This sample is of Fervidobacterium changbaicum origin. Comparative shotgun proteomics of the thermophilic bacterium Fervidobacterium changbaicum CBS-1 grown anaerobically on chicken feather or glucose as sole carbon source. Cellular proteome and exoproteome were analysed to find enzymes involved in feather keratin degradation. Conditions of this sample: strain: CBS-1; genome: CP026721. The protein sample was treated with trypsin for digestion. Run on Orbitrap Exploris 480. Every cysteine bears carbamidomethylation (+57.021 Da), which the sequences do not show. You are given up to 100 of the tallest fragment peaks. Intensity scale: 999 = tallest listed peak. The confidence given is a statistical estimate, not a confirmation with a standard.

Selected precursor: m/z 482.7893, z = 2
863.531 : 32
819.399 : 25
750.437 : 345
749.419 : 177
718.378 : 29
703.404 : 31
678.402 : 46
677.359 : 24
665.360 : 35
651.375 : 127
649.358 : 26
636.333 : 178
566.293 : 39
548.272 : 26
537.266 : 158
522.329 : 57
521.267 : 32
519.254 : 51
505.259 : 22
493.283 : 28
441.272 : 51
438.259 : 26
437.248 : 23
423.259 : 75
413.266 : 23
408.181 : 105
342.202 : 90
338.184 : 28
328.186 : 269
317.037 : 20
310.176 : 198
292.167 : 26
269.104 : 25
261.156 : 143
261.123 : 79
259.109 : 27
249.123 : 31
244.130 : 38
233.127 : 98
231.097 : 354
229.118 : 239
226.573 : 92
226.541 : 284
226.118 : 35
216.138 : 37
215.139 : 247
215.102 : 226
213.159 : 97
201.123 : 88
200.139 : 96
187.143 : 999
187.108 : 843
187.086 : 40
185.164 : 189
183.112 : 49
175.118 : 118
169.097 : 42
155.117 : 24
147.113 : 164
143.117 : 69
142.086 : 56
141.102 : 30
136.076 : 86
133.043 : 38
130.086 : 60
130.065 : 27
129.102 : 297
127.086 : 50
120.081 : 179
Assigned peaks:
m/z 147.113: y1 +K
m/z 310.176: y2 +Y
m/z 423.259: y3 +I
m/z 522.329: y4 +V
m/z 651.375: y5 +E
m/z 750.437: y6 +V
m/z 863.531: y7 +L
m/z 215.139: b2 +TL
m/z 129.102: y1-H2O
m/z 130.086: y1-NH3
m/z 292.167: y2-H2O
m/z 187.143: a2
m/z 342.202: internal LVE
m/z 441.272: internal LVEV
m/z 136.076: imm Y
Likeliest peptide: TLVEVIYK, 99%
Monoisotopic mass: 963.5641 Da; Precursor error: -0.0 ppm; Explained intensity: 36%; Cleavages seen: 7 of 7; Stretches of unproven order: none
Another precursor seems to contribute: DVLVEFNK (2+), giving b2 215.102, y2 261.156, b3 328.186, y4 537.266, y5 636.333, y6 749.419